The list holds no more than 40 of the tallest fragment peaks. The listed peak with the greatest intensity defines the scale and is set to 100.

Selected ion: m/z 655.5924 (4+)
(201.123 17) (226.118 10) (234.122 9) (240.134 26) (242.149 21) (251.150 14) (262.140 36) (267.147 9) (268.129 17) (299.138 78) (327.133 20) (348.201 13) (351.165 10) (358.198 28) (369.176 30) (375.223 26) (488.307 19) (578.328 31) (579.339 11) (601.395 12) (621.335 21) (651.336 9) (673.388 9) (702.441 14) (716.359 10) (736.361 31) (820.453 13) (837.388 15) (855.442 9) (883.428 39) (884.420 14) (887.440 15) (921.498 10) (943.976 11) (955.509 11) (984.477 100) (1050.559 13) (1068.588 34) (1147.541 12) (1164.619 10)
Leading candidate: QGVTPLHLASQEGHTDM[+15.9949]VTLLLDK, 90%
Molecular formula: C113H187N31O38S; Monoisotopic mass: 2618.3374 Da; Explained intensity: 35%; Protein match: Ankyrin-2 (Ank2, Q8C8R3); Position in protein: 661-684; Organism: Mus musculus; Residues the ladder does not order: Q1-H7, A9-G13, T15-V18, D23-K24
Marked peaks:
  262.140 y2
  267.147 b3-H2O
  268.129 b3-NH3
  348.201 PLH internal
  358.198 y3-NH3
  369.176 b4-NH3
  375.223 y3
  488.307 y4
  578.328 b6-H2O
  601.395 y5
  651.336 y11²⁺
  702.441 y6
  855.442 y16-CH4SO²⁺
  887.440 y16²⁺
  943.976 y17²⁺
  1164.619 y10

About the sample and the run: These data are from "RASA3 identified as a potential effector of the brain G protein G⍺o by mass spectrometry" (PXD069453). Material from Mus musculus was analysed. The peptides come from proteins digested with trypsin. Measurements were performed with Q Exactive Plus as the instrument.